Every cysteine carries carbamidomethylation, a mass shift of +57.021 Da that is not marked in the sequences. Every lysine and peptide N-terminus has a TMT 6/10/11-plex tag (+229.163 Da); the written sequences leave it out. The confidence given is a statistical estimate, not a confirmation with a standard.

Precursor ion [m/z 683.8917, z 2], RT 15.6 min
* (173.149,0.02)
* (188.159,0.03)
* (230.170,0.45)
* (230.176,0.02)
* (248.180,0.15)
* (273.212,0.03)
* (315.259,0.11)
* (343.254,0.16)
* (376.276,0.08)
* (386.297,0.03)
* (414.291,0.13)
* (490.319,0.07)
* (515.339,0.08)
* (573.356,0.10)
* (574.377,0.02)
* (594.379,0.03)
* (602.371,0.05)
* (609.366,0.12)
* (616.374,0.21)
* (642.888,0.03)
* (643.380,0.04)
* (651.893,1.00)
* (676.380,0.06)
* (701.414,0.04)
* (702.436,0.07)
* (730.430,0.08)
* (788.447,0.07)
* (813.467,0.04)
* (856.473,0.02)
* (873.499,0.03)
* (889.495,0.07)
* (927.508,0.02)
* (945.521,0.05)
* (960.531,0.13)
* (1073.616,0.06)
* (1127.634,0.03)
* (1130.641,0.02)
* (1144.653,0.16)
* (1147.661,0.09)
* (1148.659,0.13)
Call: LATSQM(ox)NK
Match confidence: 99%
Modifications: oxidation on M6
Explained intensity: 68%
Annotation:
376.28: y1
490.32: y2
343.25: b1
414.29: b2
515.34: b3
602.37: b4
730.43: b5
573.36: y3-CH4SO
701.41: y4-CH4SO
788.45: y5-CH4SO
889.50: y6-CH4SO
960.53: y7-CH4SO
813.47: b6-CH4SO
927.51: b7-CH4SO
315.26: a1
386.30: a2
574.38: a4
702.44: a5
651.89: prec-CH4SO^2
230.17: intact tag

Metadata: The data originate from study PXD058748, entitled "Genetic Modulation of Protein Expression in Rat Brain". Species: Rattus norvegicus. Sample details: material: whole brain. The protease used was trypsin. Precursors were fragmented using HCD; instrument: Orbitrap Fusion.